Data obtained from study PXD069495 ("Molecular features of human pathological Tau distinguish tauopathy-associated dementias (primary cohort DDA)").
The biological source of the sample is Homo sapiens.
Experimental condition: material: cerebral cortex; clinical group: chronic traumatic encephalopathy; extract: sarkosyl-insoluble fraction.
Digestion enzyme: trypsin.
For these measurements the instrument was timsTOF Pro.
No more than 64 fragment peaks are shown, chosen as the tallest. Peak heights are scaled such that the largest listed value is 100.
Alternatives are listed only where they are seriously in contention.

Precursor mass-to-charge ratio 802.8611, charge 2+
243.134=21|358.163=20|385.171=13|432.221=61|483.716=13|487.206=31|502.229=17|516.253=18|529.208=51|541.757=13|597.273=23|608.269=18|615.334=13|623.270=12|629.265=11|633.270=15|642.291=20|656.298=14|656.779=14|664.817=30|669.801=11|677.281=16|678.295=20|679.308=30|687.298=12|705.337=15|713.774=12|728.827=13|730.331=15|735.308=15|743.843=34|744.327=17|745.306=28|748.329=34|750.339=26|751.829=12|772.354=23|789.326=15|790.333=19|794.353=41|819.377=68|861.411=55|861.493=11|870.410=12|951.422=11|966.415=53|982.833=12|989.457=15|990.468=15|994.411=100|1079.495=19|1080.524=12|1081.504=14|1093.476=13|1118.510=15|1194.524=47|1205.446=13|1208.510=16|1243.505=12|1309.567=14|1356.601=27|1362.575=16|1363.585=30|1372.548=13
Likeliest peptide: LEDEEQLAHQYET
Estimated probability: 0.99
Close rivals: n/a
Mods: none; Chemical formula: C68H101N17O28; Backbone bonds with an ion: 9 of 12; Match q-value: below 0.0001; Source protein: Synaptic vesicle glycoprotein 2B (SV2B, Q7L1I2); Order not fixed by the main ion series: L1-E2, H9-Q10, E12-T13
Explained peaks: b2 at 243.13, b3 at 358.16, b4 at 487.21, b10 2+ at 597.27, b11-H2O 2+ at 669.80, y5 at 677.28, y6 at 748.33, parent-NH3 2+ at 794.35, y7 at 861.41, y8 at 989.46, y8 iso1 at 990.47, y9 at 1118.51, b11 at 1356.60, y11 at 1362.58